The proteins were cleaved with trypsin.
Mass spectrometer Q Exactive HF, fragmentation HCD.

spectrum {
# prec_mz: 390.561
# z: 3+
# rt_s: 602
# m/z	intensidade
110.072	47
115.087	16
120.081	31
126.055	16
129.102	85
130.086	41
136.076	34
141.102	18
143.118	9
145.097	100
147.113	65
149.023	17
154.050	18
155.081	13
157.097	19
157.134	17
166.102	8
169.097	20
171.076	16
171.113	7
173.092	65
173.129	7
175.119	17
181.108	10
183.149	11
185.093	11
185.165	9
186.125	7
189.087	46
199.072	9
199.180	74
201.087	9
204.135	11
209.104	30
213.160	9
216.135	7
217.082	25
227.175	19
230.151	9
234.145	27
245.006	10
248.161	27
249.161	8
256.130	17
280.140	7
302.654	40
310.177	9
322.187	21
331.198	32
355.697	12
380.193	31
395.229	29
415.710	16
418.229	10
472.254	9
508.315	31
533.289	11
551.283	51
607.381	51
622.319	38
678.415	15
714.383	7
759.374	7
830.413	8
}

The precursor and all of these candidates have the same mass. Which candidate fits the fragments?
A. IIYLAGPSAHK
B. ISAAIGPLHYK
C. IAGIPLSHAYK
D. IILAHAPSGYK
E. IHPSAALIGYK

Answer: D
Looking at matched b and y ions, we get 3 for A, 3 for B, 3 for C, 10 for D and 2 for E.

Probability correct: 99%
Identified fragments:
y1+	147.11
y2+	310.18
y5+	551.28
y6+	622.32
y7+	759.37
y7++	380.19
y8+	830.41
y8++	415.71
y9++	472.25
b2+	227.18
y1-H2O+	129.10
y1-NH3+	130.09
y6-H2O++	302.65
a2+	199.18
internal APS	256.13
internal AHA	280.14
internal LAH	322.19
immonium H	110.07
immonium Y	136.08